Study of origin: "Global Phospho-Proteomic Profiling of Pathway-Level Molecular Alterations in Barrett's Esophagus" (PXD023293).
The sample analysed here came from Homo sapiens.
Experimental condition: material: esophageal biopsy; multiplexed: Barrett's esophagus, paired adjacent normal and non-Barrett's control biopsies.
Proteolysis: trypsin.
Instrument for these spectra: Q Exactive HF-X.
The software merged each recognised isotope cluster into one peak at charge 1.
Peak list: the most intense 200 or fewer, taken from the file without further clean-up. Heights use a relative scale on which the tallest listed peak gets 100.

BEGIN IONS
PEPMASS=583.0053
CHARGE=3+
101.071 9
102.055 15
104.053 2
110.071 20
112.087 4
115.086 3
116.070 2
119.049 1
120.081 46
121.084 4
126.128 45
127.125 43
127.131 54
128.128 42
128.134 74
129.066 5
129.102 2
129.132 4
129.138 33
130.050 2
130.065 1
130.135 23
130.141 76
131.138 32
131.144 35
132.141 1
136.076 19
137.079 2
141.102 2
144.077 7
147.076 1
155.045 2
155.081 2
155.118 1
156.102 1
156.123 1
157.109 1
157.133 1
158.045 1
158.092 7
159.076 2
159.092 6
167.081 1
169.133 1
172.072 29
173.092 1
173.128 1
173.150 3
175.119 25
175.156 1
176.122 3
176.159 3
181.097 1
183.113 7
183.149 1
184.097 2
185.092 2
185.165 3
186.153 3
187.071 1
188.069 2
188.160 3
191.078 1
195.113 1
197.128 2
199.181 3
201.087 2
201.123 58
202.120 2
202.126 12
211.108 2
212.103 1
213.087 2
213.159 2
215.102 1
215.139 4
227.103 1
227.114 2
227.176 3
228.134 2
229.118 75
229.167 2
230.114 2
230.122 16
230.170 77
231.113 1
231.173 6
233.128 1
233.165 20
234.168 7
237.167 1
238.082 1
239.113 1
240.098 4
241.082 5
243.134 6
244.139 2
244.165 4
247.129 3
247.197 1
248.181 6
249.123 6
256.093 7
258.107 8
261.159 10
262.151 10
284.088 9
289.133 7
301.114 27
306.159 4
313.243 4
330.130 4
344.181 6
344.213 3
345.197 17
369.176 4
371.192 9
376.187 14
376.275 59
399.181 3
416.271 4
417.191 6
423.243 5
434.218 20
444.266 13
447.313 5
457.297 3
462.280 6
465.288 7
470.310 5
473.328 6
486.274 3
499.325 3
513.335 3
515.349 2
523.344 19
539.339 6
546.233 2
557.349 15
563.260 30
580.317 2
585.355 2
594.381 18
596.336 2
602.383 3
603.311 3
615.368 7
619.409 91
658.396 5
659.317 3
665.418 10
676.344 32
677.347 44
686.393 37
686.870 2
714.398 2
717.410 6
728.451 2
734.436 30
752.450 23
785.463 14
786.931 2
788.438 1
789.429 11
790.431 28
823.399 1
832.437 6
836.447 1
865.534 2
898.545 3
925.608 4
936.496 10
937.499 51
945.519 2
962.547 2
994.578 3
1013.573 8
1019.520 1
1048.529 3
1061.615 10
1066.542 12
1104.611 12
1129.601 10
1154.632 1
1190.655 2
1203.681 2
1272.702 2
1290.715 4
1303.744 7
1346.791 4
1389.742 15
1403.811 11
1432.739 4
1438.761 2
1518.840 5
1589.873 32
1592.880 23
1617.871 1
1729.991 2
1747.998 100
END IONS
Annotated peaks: 376.275 -> y1 +K[TMT6plex], 619.409 -> y3 +SR, 734.436 -> y4 +D, 962.547 -> y6 +LD, 1061.615 -> y7 +V, 1190.655 -> y8 +E, 1303.744 -> y9 +L, 345.197 -> b1 +[TMT6plex]-D, 444.266 -> b2 +V, 557.349 -> b3 +L, 686.393 -> b4 +E, 785.463 -> b5 +V, 898.545 -> b6 +L, 1013.573 -> b7 +D, 515.349 -> y2-NH3, 602.383 -> y3-NH3, 717.410 -> y4-NH3, 832.437 -> y5-NH3, 945.519 -> y6-NH3, 539.339 -> b3-H2O, 416.271 -> a2, 658.396 -> a4, 102.055 -> immonium E, 112.087 -> immonium R-NH3, 230.170 -> whole tag, 126.128 -> reporter ion, 127.125 -> reporter ion, 127.131 -> reporter ion, 128.128 -> reporter ion, 128.134 -> reporter ion, 129.132 -> reporter ion, 129.138 -> reporter ion, 130.135 -> reporter ion, 130.141 -> reporter ion, 131.138 -> reporter ion, 131.144 -> reporter ion, 132.141 -> reporter ion isotope, 231.173 -> whole tag isotope
Plausible peptides:
1. [TMT6plex]-DVLEVLDDSRK[TMT6plex], probability 99%
Molecular formula: C70[13C]8H133N17[15N]2O25 | Calculated mass: 1745.9929 Da | Error: +0.7 ppm | Matched intensity: 41% | Source protein: Epidermal growth factor receptor kinase substrate 8-like protein 1 (EPS8L1, Q8TE68) | Residues: 503-513 | Protein's organism: Homo sapiens | Measured neutral mass: 1745.994 Da | Residues the ladder does not order: S9-R10